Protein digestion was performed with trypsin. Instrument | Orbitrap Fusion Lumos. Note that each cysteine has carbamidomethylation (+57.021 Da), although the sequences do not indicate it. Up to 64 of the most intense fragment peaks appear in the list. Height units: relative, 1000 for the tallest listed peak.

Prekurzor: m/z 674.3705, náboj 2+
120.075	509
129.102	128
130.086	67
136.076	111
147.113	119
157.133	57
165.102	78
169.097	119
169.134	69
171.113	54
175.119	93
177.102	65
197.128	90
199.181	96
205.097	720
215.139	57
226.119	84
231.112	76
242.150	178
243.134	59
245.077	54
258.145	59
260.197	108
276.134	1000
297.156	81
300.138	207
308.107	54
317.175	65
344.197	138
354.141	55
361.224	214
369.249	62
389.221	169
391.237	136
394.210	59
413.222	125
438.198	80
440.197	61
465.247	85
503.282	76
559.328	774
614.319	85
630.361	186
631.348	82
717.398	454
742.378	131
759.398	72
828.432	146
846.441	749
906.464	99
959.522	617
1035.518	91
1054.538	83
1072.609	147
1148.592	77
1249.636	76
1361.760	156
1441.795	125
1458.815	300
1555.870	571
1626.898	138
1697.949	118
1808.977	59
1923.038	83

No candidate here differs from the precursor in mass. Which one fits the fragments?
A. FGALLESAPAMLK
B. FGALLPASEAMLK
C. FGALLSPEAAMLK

Selected: A, FGALLESAPAMLK.

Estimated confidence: high
Fragment ions:
276.134  b3
559.328  y5
846.441  y8
205.097  b2
959.522  y9
717.398  y7
361.224  a4
300.138  internal-PAM
630.361  y6
242.150  internal-GAL
389.221  b4
1072.609  y10
828.432  y8-H2O
391.237  y3
129.102  y1-H2O
413.222  internal-PAML
169.097  internal-AP
147.113  y1
260.197  y2
631.348  b6
130.086  y1-NH3
177.102  a2
243.134  internal-LE
215.139  internal-LE-CO